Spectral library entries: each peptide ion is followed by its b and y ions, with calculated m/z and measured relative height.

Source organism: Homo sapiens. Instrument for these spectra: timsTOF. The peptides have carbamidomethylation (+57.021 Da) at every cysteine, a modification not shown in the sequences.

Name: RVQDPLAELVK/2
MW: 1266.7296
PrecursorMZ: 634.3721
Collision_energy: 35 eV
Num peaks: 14
246.181 53 y(2)
359.265 75 y(3)
384.235 39 b(3)
488.308 51 y(4)
499.262 75 b(4)
559.345 34 y(5)
596.315 44 b(5)
709.399 30 b(6)
769.482 53 y(7)
780.436 100 b(7)
884.509 35 y(8)
909.479 51 b(8)
1022.563 51 b(9)
1121.631 5 b(10)

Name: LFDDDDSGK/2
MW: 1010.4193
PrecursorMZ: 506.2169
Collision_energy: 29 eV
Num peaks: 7
291.166 46 y(3)
406.193 51 y(4)
521.220 48 y(5)
606.241 4 b(5)
636.247 53 y(6)
751.274 65 y(7)
898.342 100 y(8)

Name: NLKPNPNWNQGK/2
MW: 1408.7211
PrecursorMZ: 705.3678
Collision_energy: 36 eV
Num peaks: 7
332.193 91 y(3)
356.229 57 b(3)
446.236 61 y(4)
567.325 99 b(5)
843.411 71 y(7)
957.454 100 y(8)
1054.506 33 y(9)

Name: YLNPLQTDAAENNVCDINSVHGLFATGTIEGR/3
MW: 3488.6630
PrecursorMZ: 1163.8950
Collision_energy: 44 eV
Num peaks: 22
277.155 79 b(2)
361.183 57 y(3)
391.198 48 b(3)
474.267 70 y(4)
488.250 52 b(4)
601.334 17 b(5)
629.831 57 y(12) 2+
729.393 34 b(6)
779.902 34 y(15) 2+
804.421 34 y(8)
830.441 100 b(7)
836.444 58 y(16) 2+
893.958 70 y(17) 2+
945.468 21 b(8)
951.489 14 y(9)
973.973 40 y(18) 2+
1064.573 19 y(10)
1087.542 18 b(10)
1202.072 68 y(22) 2+
1258.654 27 y(12)
1330.622 86 y(25) 2+
1381.146 64 y(26) 2+

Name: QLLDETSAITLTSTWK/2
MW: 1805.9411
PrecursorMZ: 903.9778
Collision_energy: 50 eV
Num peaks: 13
333.192 76 y(2)
355.234 60 b(3)
434.240 100 y(3)
521.272 54 y(4)
599.304 45 b(5)
622.320 51 y(5)
735.404 24 y(6)
836.451 53 y(7)
949.535 22 y(8)
1020.572 29 y(9)
1107.604 43 y(10)
1208.652 15 y(11)
1452.722 48 y(13)

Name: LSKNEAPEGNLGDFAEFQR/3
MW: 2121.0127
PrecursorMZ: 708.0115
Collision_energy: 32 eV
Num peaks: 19
329.218 70 b(3)
450.246 100 y(3)
463.733 92 b(9) 2+
541.767 75 y(9) 2+
572.304 56 b(5)
577.296 61 b(11) 2+
579.289 62 y(4)
643.341 60 b(6)
650.326 70 y(5)
663.320 58 b(13) 2+
740.347 69 y(13) 2+
797.394 26 y(6)
912.421 45 y(7)
961.456 60 y(17) 2+
969.442 46 y(8)
974.458 62 b(18) 2+
1040.501 87 b(10)
1082.526 52 y(9)
1153.585 28 b(11)

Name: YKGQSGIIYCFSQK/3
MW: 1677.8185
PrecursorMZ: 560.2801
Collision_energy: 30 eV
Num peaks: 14
275.171 31 y(2)
362.203 49 y(3)
416.687 41 y(6) 2+
477.246 48 b(4)
509.272 39 y(4)
564.278 45 b(5)
621.299 6 b(6)
669.302 64 y(5)
734.383 63 b(7)
832.366 100 y(6)
847.467 28 b(8)
945.450 30 y(7)
1010.531 27 b(9)
1058.534 6 y(8)

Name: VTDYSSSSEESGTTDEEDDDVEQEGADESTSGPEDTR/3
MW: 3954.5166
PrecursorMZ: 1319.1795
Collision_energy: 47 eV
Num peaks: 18
391.194 38 y(3)
617.289 32 y(5)
674.310 38 y(6)
725.800 62 y(14) 2+
761.342 53 y(7)
789.829 100 y(15) 2+
827.342 36 b(8)
854.351 48 y(16) 2+
862.390 29 y(8)
903.885 29 y(17) 2+
949.422 31 y(9)
956.384 15 b(9)
1018.912 42 y(19) 2+
1078.465 69 y(10)
1085.427 17 b(10)
1313.505 31 y(24) 2+
1321.550 33 y(13)
1392.540 33 y(26) 2+

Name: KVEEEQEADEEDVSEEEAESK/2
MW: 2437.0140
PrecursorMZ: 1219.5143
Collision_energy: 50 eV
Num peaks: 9
363.187 100 y(3)
563.267 82 y(5)
615.298 93 b(5)
692.310 51 y(6)
743.357 56 b(6)
872.400 15 b(7)
908.384 50 y(8)
943.437 15 b(8)
1058.464 63 b(9)

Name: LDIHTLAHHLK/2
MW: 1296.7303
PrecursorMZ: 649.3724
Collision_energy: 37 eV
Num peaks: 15
260.197 100 y(2)
397.256 62 y(3)
479.261 61 b(4)
534.315 88 y(4)
580.309 78 b(5)
605.352 45 y(5)
693.393 32 b(6)
718.436 43 y(6)
764.430 49 b(7)
819.484 43 y(7)
901.489 19 b(8)
956.542 43 y(8)
1038.548 35 b(9)
1069.626 37 y(9)
1151.632 37 b(10)